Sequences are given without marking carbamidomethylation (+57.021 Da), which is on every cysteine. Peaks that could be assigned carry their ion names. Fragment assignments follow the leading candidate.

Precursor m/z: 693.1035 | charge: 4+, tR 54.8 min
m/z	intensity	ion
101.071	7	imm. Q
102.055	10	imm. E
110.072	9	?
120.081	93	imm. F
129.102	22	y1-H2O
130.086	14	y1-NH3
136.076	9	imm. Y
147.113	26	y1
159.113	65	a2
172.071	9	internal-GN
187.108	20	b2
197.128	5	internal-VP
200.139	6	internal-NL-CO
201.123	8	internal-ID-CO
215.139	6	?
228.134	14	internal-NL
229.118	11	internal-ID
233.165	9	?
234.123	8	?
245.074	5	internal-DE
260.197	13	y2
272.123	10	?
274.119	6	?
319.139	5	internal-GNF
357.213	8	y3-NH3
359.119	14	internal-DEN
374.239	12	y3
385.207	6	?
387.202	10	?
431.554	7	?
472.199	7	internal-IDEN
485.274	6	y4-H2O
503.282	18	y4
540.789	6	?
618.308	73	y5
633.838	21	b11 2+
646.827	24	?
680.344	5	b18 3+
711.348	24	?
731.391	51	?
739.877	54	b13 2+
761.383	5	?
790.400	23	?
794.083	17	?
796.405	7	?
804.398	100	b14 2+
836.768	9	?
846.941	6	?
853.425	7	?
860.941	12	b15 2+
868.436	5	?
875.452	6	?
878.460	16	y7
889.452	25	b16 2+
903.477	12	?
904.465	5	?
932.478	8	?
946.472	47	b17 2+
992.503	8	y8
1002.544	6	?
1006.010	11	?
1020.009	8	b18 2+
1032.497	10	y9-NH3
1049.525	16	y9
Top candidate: SVPQYRPRPANPDEIGNFIDENLK
Certainty: very strong
Modifications: none
Monoisotopic mass: 2768.3882 Da
Precursor mass error: -1.2 ppm
Backbone bonds with an ion: 13 of 23
Protein: Cadherin-1 (Cdh1, P09803)
Position in protein: 795-818
Cleavage: one end was not made by the enzyme
Residues the ladder does not order: S1-V2, P3-N11, P12-D13

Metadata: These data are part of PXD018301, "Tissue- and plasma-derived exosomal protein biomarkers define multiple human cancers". The study covers Homo sapiens and Mus musculus. The study profiles the proteome of exosomes and exomeres from cancer cell lines, tissue explants, plasma and other bodily fluids to find pan-exosome markers and cancer-specific exosomal protein biomarkers. Recorded for this sample: strain: 4T1 (breast cancer cell line); material: exosomes from cell culture supernatant; extract: sequential ultracentrifugation, tryptic digest. The proteins underwent trypsin digestion. Method used for fragmentation: HCD.